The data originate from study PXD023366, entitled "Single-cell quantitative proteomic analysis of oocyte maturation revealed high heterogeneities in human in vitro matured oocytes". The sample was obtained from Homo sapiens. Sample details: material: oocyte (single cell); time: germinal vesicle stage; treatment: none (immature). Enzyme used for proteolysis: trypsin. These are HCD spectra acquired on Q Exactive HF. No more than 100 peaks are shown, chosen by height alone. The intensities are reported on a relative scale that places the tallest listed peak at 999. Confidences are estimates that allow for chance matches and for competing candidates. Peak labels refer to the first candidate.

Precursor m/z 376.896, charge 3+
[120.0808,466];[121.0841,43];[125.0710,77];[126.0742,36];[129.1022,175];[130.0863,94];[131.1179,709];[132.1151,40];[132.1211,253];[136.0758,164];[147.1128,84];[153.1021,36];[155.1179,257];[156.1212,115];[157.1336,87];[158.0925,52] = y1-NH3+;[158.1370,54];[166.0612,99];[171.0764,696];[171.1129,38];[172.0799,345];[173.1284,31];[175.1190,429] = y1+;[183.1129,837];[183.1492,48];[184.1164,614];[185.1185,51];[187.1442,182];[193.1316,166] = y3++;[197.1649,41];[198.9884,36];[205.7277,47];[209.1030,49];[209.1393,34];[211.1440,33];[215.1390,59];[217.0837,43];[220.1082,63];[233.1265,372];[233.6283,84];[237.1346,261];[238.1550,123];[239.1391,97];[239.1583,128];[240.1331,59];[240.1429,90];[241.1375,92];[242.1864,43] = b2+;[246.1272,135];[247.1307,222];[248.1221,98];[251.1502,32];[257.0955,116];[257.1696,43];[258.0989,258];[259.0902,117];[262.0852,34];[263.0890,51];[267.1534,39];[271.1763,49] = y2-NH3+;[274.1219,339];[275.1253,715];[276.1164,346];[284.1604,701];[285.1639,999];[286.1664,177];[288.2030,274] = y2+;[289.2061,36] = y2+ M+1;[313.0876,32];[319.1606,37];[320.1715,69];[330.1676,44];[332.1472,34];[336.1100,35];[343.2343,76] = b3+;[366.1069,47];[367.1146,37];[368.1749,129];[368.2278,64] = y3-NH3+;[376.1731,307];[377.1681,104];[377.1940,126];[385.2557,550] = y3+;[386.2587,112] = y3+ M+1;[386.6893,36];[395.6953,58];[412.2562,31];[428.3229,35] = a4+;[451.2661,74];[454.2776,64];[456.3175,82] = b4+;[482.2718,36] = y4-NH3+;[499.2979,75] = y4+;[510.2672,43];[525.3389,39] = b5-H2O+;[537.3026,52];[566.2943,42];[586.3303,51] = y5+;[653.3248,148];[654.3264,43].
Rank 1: KLTLSSNPLR
How sure: firm
Modifications: none; Elemental formula: C49H89N15O15; Monoisotopic mass: 1127.6663 Da; Backbone bonds with an ion: 8 of 9; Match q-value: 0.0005; Taxon: Homo sapiens; Observed mass: 1127.666 Da; Order not shown by the fragments: K1-L2